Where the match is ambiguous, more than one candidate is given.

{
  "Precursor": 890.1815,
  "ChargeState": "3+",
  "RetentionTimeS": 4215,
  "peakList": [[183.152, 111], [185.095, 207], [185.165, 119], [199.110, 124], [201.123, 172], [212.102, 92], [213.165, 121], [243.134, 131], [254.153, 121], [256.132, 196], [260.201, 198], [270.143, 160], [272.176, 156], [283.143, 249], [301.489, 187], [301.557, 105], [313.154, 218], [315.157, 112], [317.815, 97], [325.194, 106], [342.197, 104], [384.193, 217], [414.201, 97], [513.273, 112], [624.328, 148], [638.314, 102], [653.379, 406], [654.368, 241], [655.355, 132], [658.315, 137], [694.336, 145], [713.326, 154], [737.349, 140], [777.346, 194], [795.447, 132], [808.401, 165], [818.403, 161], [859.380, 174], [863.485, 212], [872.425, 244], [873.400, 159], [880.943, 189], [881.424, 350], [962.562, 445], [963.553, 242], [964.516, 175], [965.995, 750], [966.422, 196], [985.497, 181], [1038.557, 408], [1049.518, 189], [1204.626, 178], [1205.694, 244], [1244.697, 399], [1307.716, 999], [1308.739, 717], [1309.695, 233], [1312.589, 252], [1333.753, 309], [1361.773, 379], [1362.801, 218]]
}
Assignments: b2 185.10; b3 256.13; y2 260.20; b4 313.15; b5 384.19; b7 653.38; y12++ 654.37; y7-NH3 795.45; b10 962.56; b13-H2O 1244.70; y12 1307.72; b14 1361.77
Peptide: (+27.99)-GVAGALRPLVQATVPATPEQPVLDLK
Confidence: 0.35
Measured neutral mass: 2667.523 Da

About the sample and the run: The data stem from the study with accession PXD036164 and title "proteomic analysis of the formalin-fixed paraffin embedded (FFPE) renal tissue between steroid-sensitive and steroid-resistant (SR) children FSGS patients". The sample analysed here came from Homo sapiens. Conditions of this sample: material: kidney biopsy, formalin-fixed paraffin-embedded; clinical group: focal segmental glomerulosclerosis (children). The digesting enzyme was trypsin. Spectra from Q Exactive HF, fragmentation method HCD.